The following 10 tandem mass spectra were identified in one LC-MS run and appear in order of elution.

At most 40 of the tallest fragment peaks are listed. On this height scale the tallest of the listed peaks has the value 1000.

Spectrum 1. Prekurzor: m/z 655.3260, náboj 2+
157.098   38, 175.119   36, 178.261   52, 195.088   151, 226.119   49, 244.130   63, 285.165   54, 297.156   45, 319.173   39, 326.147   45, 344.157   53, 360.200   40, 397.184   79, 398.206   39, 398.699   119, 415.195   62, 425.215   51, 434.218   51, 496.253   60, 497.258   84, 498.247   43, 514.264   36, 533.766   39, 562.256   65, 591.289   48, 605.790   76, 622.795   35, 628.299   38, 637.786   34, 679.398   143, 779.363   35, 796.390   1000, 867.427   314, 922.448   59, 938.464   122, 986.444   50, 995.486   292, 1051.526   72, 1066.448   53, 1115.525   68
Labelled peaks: 175.119 (y1 +R), 360.200 (y3 +QG), 497.258 (y4 +H), 628.299 (y5 +M), 796.390 (y7 +PA), 398.699 (y7^2), 867.427 (y8 +A), 434.218 (y8^2), 938.464 (y9 +A), 995.486 (y10 +G), 498.247 (y10^2), 533.766 (y11^2 +A), 605.790 (y13^2 +GS), 157.098 (b2 +VG), 244.130 (b3 +S), 514.264 (b7), 779.363 (y7-NH3), 226.119 (b3-H2O), 297.156 (b4-H2O), 425.215 (b6-H2O), 496.253 (b7-H2O)
Sequence: VGSAGAAPAMHQGR, probability 0.99
Calculated mass: 1308.6357 Da | Cleavages seen: 11 of 13 | Residues whose order the peaks leave open: P8-A9, Q12-G13

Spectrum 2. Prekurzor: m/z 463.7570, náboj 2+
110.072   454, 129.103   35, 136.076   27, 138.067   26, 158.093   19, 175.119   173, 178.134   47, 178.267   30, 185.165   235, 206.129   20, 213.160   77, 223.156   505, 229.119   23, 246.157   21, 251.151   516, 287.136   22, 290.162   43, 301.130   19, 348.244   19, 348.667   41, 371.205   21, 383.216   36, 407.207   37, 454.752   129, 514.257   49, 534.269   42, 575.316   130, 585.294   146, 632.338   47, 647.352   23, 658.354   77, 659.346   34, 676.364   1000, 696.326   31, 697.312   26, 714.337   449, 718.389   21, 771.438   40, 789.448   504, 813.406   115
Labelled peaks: 175.119 (y1 +R), 575.316 (y5), 676.364 (y6 +T), 789.448 (y7 +L), 251.151 (b2 +HL), 158.093 (y1-NH3), 287.136 (y2-NH3), 658.354 (y6-H2O), 771.438 (y7-H2O), 223.156 (a2), 454.752 (precursor-H2O^2), 110.072 (immonium H)
Sequence: HLTGTIER, probability 0.99
Calculated mass: 925.4981 Da | Cleavages seen: 4 of 7 | Residues whose order the peaks leave open: G4-E7

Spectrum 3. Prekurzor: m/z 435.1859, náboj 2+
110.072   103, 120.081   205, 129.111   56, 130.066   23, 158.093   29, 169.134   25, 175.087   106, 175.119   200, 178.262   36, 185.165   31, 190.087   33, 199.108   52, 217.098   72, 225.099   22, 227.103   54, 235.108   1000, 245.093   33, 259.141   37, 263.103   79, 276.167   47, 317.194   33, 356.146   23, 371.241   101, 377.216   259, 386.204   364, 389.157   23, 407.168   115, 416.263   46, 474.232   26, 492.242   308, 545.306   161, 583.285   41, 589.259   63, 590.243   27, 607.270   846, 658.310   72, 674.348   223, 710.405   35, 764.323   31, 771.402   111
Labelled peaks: 175.119 (y1 +R), 276.167 (y2 +T), 377.216 (y3 +T), 492.242 (y4 +D), 607.270 (y5 +D), 263.103 (b2 +DF), 158.093 (y1-NH3), 259.141 (y2-NH3), 474.232 (y4-H2O), 589.259 (y5-H2O), 590.243 (y5-NH3), 245.093 (b2-H2O), 235.108 (a2), 120.081 (immonium F)
Sequence: DFDDTTR, probability 0.99
Calculated mass: 868.3563 Da | Cleavages seen: 5 of 6 | Residues whose order the peaks leave open: D1-F2
Probably mixed in: VPEEVAAR (2+), giving 317.194 (y3), 416.263 (y4), 545.306 (y5), 674.348 (y6), 771.402 (y7)

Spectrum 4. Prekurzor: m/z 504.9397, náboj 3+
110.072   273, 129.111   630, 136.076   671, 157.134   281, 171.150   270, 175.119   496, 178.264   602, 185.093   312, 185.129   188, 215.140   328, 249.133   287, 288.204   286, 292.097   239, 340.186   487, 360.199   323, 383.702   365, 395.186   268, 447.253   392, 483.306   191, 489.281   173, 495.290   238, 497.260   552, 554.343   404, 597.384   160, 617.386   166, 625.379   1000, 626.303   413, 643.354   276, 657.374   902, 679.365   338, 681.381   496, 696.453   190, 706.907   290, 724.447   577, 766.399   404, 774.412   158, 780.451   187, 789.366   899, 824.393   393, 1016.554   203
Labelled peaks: 175.119 (y1 +R), 360.199 (y3 +GQ), 497.260 (y4 +H), 249.133 (y4^2), 626.303 (y5 +E), 789.366 (y6 +Y), 395.186 (y6^2), 483.306 (b5), 554.343 (b6 +A), 625.379 (b7 +A), 724.447 (b8 +V), 1016.554 (b10 +YE), 597.384 (a7), 696.453 (a8), 110.072 (immonium H), 136.076 (immonium Y)
Sequence: RGVVAAAVYEHGQR, probability 0.99
Calculated mass: 1511.7957 Da | Cleavages seen: 8 of 13 | Residues whose order the peaks leave open: R1-A5, G12-Q13

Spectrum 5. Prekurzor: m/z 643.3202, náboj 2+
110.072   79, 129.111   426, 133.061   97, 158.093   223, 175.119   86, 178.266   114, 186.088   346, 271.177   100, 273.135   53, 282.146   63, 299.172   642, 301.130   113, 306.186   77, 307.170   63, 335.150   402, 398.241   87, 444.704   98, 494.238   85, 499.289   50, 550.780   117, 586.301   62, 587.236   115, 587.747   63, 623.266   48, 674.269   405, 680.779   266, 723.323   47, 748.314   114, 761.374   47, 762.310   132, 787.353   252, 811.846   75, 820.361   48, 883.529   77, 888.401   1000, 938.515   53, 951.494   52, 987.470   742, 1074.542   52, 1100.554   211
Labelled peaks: 175.119 (y1 +R), 335.150 (y2 +C[Carbamidomethyl]), 587.236 (y4 +HD), 674.269 (y5 +S), 787.353 (y6 +L), 888.401 (y7 +T), 444.704 (y7^2), 987.470 (y8 +V), 494.238 (y8^2), 1100.554 (y9 +L), 550.780 (y9^2), 586.301 (y10^2 +A), 186.088 (b2 +NA), 299.172 (b3 +L), 398.241 (b4 +V), 499.289 (b5 +T), 951.494 (b9), 282.146 (b3-NH3), 158.093 (a2), 271.177 (a3), 110.072 (immonium H)
Sequence: NALVTLSHDC[Carbamidomethyl]R, probability 0.99
Calculated mass: 1284.6245 Da | Cleavages seen: 9 of 10 | Residues whose order the peaks leave open: H8-D9

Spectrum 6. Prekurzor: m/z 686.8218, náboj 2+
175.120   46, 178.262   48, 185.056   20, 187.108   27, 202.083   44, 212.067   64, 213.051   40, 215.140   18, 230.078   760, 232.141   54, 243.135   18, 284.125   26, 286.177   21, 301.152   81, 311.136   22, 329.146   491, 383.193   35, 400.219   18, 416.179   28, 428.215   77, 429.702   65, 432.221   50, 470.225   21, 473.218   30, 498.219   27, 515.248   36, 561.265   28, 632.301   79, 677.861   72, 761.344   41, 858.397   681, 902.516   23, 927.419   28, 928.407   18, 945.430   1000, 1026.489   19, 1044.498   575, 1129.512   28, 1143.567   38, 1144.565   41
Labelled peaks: 175.120 (y1 +R), 232.141 (y2 +G), 432.221 (y4 +AE), 561.265 (y5 +E), 632.301 (y6 +A), 761.344 (y7 +E), 858.397 (y8 +P), 429.702 (y8^2), 945.430 (y9 +S), 473.218 (y9^2), 1044.498 (y10 +V), 1143.567 (y11 +V), 230.078 (b2 +DN), 329.146 (b3 +V), 428.215 (b4 +V), 515.248 (b5 +S), 927.419 (y9-H2O), 928.407 (y9-NH3), 1026.489 (y10-H2O), 212.067 (b2-H2O), 213.051 (b2-NH3), 311.136 (b3-H2O), 498.219 (b5-NH3), 202.083 (a2), 301.152 (a3), 400.219 (a4), 187.108 (VS internal), 286.177 (VVS internal), 1144.565 (y11 isotope)
Sequence: DNVVSPEAEAEGR, probability 0.99
Calculated mass: 1371.6266 Da | Cleavages seen: 10 of 12 | Residues whose order the peaks leave open: D1-N2, A10-E11

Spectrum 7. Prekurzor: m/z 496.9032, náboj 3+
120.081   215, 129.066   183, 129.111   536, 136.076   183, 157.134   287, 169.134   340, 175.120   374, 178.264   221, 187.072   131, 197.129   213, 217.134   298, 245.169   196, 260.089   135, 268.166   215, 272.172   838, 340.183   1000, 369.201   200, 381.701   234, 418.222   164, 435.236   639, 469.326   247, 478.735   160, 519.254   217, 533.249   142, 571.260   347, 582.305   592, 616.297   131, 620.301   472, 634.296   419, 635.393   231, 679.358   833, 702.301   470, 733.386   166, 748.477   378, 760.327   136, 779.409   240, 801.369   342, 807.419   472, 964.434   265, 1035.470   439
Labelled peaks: 175.120 (y1 +R), 369.201 (y3 +GH), 571.260 (y5 +SD), 702.301 (y6 +M), 801.369 (y7 +V), 964.434 (y8 +Y), 1035.470 (y9 +A), 616.297 (y11^2 +PV), 129.066 (b2 +AG), 260.089 (SDG internal), 268.166 (PVA internal), 136.076 (immonium Y)
Sequence: AGEPVAYVMSDGHR, probability 0.99
Calculated mass: 1487.6827 Da | Cleavages seen: 9 of 13 | Residues whose order the peaks leave open: A1-G2, P4-V5, S10-D11, G12-H13

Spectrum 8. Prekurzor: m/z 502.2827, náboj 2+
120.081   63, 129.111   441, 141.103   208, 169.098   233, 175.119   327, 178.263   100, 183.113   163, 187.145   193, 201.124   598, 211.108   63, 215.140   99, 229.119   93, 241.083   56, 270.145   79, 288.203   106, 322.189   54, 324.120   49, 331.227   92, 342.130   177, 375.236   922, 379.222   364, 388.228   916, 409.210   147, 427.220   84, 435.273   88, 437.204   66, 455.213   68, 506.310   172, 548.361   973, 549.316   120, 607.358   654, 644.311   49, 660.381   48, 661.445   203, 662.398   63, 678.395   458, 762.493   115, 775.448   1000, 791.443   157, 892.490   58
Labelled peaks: 175.119 (y1 +R), 322.189 (y2 +F), 435.273 (y3 +L), 506.310 (y4 +A), 607.358 (y5 +T), 678.395 (y6 +A), 775.448 (y7 +P), 388.228 (y7^2), 229.119 (b2 +EV), 660.381 (y6-H2O), 379.222 (y7-H2O^2), 211.108 (b2-H2O), 201.124 (a2), 141.103 (PA-CO internal), 169.098 (PA internal), 270.145 (PAT internal), 120.081 (immonium F)
Sequence: EVPATALFR, probability 0.99
Calculated mass: 1002.5498 Da | Cleavages seen: 7 of 8 | Residues whose order the peaks leave open: E1-V2

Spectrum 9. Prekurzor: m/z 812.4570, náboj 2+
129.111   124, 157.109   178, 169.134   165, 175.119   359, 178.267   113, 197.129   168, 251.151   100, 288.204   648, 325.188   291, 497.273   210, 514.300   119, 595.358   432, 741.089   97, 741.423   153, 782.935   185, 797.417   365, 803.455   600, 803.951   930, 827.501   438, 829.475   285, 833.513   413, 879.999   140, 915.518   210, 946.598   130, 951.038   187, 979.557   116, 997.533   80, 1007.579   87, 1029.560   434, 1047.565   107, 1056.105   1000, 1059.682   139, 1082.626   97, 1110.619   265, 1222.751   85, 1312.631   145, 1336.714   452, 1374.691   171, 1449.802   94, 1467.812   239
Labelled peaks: 175.119 (y1 +R), 288.204 (y2 +L), 514.300 (y4 +PE), 827.501 (y7 +VTI), 1029.560 (y9 +SD), 1467.812 (y13), 595.358 (b5), 797.417 (b7 +SD), 997.533 (b9 +VT), 1110.619 (b10 +I), 1336.714 (b12 +PE), 1449.802 (b13 +L), 157.109 (y1-H2O), 497.273 (y4-NH3), 1082.626 (a10), 803.455 (precursor-H2O^2), 803.951 (precursor-NH3^2)
Sequence: RPIIDSDVTIPELR, probability 0.99
Calculated mass: 1622.8992 Da | Cleavages seen: 7 of 13 | Residues whose order the peaks leave open: P2-D5, S6-D7, V8-T9, P11-E12

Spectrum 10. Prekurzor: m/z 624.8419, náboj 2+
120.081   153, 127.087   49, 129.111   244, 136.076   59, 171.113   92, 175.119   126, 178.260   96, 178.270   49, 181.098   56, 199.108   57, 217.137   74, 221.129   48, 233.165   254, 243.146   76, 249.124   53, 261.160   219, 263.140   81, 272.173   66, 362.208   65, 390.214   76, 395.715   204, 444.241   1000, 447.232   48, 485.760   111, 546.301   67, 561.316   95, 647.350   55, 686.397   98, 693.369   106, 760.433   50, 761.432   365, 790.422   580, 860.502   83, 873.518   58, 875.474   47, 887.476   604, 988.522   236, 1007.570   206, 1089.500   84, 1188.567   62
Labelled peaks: 175.119 (y1 +R), 447.232 (y4 +NSA), 546.301 (y5 +V), 693.369 (y6 +F), 790.422 (y7 +P), 395.715 (y7^2), 887.476 (y8 +P), 444.241 (y8^2), 988.522 (y9 +T), 261.160 (b2 +LF), 362.208 (b3 +T), 485.760 (y9-H2O^2), 233.165 (a2), 171.113 (TP-CO internal), 181.098 (TP-H2O internal), 199.108 (TP internal), 221.129 (FT-CO internal), 249.124 (FT internal), 120.081 (immonium F)
Sequence: LFTPPFVNSAR, probability 0.99
Calculated mass: 1247.6663 Da | Cleavages seen: 7 of 10 | Residues whose order the peaks leave open: L1-F2, N8-A10

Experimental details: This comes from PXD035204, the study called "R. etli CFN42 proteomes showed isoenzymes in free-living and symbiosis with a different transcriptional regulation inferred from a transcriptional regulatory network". This one is from Rhizobium etli CFN 42. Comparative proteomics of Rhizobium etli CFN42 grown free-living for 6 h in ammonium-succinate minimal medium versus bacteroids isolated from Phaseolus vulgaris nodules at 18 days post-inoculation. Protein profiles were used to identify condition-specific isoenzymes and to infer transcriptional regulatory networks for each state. Sample details: strain: CFN42; material: free-living cells; setting: free-living culture; time: 6 h growth; medium: minimal medium with ammonium chloride and succinate. Peptides were produced with trypsin as the protease. Instrument: LTQ (fragmentation by HCD).